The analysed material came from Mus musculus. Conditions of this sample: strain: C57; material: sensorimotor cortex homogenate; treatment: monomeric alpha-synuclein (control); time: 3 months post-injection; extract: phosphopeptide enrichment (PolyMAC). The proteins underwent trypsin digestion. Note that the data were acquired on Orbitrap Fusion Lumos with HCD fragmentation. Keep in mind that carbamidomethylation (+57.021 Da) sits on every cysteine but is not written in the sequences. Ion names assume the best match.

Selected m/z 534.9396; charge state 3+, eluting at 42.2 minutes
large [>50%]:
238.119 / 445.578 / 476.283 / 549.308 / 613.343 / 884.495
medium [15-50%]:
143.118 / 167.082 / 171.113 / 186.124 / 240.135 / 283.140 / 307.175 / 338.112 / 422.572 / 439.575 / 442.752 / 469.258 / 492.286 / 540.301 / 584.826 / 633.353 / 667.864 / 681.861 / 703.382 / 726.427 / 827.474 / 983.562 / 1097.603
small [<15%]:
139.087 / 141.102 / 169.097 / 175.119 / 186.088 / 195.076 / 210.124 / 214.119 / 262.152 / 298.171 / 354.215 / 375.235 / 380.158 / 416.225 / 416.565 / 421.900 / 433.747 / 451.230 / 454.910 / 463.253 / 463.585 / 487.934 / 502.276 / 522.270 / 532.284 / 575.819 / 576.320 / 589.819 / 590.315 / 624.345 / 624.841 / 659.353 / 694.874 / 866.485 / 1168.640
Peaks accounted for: 175.119 y1, 262.152 y2, 375.235 y3, 476.283 y4, 613.343 y5, 307.175 y5²⁺, 726.427 y6, 827.474 y7, 884.495 y8, 442.752 y8²⁺, 983.562 y9, 492.286 y9²⁺, 1097.603 y10, 549.308 y10²⁺, 1168.640 y11, 584.826 y11²⁺, 633.353 y12²⁺, 422.572 y12³⁺, 171.113 b2, 338.112 b3, 298.171 y5-H2O²⁺, 866.485 y8-H2O, 433.747 y8-H2O²⁺, 540.301 y10-H2O²⁺, 575.819 y11-H2O²⁺, 624.345 y12-H2O²⁺, 624.841 y12-NH3²⁺, 667.864 y13-H3PO4²⁺, 703.382 y14-H3PO4²⁺, 240.135 b3-H3PO4, 522.270 b6-H3PO4, 143.118 a2, 502.276 precursor-H3PO4³⁺, 141.102 internal PA-CO, 169.097 internal PA, 186.088 internal AN, 186.124 internal NV-CO, 214.119 internal NV, 283.140 internal PAN, 576.320 y11-H2O²⁺ 13C
Sequence: VAS[+79.9663]PANVGTLHTLSR
How sure: 99%
Other candidates: none found
Molecular formula: C65H112N21O24P
Theoretical neutral mass: 1601.7927 Da
Mass error: +2.7 ppm
Explained intensity: 70%
Bond coverage: 13 of 14
Protein: Guanine nucleotide exchange protein SMCR8 (Smcr8, Q3UMB5)
Residues: 786-800
Organism: Mus musculus